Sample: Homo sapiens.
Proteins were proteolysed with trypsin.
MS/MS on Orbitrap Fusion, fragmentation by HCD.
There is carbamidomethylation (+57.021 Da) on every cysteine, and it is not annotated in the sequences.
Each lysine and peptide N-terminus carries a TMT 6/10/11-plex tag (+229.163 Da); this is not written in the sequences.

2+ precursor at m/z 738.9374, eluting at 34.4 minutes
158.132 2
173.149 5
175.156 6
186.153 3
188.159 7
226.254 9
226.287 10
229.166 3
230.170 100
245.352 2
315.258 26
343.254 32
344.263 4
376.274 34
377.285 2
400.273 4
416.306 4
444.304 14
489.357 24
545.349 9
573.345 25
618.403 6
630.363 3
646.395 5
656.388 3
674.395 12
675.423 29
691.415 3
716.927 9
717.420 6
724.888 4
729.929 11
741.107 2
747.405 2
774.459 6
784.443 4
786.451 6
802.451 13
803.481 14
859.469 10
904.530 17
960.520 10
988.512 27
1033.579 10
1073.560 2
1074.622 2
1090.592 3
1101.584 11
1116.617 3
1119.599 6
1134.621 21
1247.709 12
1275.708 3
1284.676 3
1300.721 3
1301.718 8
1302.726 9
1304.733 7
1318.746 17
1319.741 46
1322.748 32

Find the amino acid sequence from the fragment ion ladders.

Precursor (2+) at m/z 738.9374: neutral mass 1475.860 Da.

Take water plus a proton (19.018) as the start and read the y series from the C-terminus:
y1 376.274: +357.256 = K(+229.16)
y2 489.357: +113.083 = L/I
y3 618.403: +129.046 = E
y4 675.423: +57.020 = G
y5 803.481: +128.058 = Q
y6 904.530: +101.049 = T
y7 1033.579: +129.049 = E
y8 1134.621: +101.042 = T
What remains between the final y ion and the whole peptide (MH+)? 342.25 = L/I with the terminal +229.16

With a proton (1.007) as the starting point, the b ladder from the N-terminus reads:
b1 343.254: +342.247 = L/I with the terminal +229.16
b2 444.304: +101.050 = T
b3 573.345: +129.041 = E
b4 674.395: +101.050 = T
b5 802.451: +128.056 = Q
b6 859.469: +57.018 = G
b7 988.512: +129.043 = E
b8 1101.584: +113.072 = L/I
Subtracting water and the last b ion from MH+: 357.27 = K(+229.16)

The spectrum is assigned to LTETQGELK, calculated mass 1475.860 Da. These steps cannot tell L from I.

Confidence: high
Annotated peaks: cleaved tag at 230.170; a(1) at 315.258; b(1) at 343.254; y(1) at 376.274; a(2) at 416.306; b(2) at 444.304; y(2) at 489.357; a(3) at 545.349; b(3) at 573.345; y(3) at 618.403; a(4) at 646.395; b(4)-H2O at 656.388; b(4) at 674.395; y(4) at 675.423; prec-H2O 2+ at 729.929; a(5) at 774.459; b(5)-H2O at 784.443; y(5)-NH3 at 786.451; b(5) at 802.451; y(5) at 803.481; b(6) at 859.469; y(6) at 904.530; a(7) at 960.520; b(7) at 988.512; y(7) at 1033.579; b(8) at 1101.584; y(8)-H2O at 1116.617; y(8) at 1134.621